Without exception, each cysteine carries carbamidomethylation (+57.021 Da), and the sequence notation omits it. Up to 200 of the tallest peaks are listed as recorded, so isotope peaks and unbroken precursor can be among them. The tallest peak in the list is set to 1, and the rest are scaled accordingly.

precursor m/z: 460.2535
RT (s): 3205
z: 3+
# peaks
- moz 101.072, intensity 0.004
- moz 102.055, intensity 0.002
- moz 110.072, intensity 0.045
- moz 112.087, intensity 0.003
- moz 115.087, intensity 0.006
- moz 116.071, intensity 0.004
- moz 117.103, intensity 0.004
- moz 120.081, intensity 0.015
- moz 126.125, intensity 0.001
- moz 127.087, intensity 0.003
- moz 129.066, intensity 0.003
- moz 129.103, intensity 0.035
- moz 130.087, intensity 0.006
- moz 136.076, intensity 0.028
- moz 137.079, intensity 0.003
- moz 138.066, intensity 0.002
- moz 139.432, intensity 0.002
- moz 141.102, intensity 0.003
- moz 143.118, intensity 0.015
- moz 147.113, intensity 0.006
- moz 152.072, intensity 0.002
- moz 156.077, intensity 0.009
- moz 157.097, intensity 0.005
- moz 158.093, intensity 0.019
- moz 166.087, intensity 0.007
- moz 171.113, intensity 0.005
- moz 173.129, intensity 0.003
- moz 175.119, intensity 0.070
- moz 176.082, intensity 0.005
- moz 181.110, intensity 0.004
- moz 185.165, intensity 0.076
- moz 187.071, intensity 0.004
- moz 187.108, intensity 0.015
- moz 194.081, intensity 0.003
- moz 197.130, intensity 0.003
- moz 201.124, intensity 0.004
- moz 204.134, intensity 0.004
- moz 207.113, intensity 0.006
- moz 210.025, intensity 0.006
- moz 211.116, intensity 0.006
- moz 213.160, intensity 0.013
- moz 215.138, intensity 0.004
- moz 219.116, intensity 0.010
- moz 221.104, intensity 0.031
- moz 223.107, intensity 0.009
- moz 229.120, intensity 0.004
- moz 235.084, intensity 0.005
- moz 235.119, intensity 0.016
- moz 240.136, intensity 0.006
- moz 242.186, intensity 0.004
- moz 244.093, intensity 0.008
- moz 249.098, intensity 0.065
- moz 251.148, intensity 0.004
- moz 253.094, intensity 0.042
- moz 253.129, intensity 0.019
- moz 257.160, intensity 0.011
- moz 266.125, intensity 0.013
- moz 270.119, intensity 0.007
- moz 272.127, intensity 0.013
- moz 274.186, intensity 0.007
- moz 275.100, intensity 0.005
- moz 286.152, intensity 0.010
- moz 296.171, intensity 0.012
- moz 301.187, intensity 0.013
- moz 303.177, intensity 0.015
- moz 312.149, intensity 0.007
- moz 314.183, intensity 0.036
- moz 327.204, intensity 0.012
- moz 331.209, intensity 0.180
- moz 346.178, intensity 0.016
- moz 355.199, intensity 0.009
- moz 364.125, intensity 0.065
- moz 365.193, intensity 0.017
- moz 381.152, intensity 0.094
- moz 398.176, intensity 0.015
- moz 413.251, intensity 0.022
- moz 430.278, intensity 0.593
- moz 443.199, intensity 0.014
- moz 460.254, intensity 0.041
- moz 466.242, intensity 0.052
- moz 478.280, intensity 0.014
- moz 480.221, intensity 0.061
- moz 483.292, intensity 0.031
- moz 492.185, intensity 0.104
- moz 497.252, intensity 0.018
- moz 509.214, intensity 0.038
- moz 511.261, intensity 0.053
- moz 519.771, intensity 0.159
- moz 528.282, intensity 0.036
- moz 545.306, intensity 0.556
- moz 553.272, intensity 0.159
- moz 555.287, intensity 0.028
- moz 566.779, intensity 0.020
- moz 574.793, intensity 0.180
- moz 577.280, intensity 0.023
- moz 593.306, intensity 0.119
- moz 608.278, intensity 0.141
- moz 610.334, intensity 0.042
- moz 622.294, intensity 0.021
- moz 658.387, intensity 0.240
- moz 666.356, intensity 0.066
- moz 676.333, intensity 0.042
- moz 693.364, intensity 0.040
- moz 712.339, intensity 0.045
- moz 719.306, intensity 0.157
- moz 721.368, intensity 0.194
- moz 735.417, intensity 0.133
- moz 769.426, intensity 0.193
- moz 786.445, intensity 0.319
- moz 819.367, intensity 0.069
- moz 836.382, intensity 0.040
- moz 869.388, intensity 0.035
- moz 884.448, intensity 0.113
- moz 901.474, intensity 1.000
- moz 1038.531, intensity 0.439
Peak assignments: 175.119 y1, 274.186 y2, 331.209 y3, 430.278 y4, 545.306 y5, 658.387 y6, 786.445 y7, 901.474 y8, 1038.531 y9, 519.771 y9 2+, 213.160 b2, 478.280 b4, 593.306 b5, 721.368 b6, 158.093 y1-NH3, 257.160 y2-NH3, 314.183 y3-NH3, 413.251 y4-NH3, 528.282 y5-NH3, 769.426 y7-NH3, 884.448 y8-NH3, 511.261 y9-NH3 2+, 574.793 y10-H2O 2+, 185.165 a2, 460.254 precursor 3+, 129.103 internal VG-CO, 157.097 internal VG, 201.124 internal ID-CO, 229.120 internal ID, 244.093 internal DQ, 253.094 internal HD, 266.125 internal QH, 272.127 internal DVG, 365.193 internal VQH, 381.152 internal QHD, 480.221 internal VQHD, 509.214 internal QHDQ, 101.072 immonium Q, 110.072 immonium H, 112.087 immonium R-NH3
Best hit: IVQHDQIDVGVR
P(correct): 0.99
Molecular formula: C59H99N19O19 | Calculated mass: 1377.7365 Da | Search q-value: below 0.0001 | Precursor neutral mass: 1377.739 Da | Residues the ladder does not order: I1-V2
Likely also present: FSHATPALSYQR, charge 3, m/z 459.90; its peaks: 303.177 y2, 466.242 y3, 553.272 y4, 666.356 y5, 712.339 b7

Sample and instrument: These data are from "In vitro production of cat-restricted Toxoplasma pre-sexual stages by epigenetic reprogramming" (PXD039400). The study covers Homo sapiens and Toxoplasma gondii RH. The sample was digested using trypsin. The experiment used Q Exactive HF as its mass spectrometer.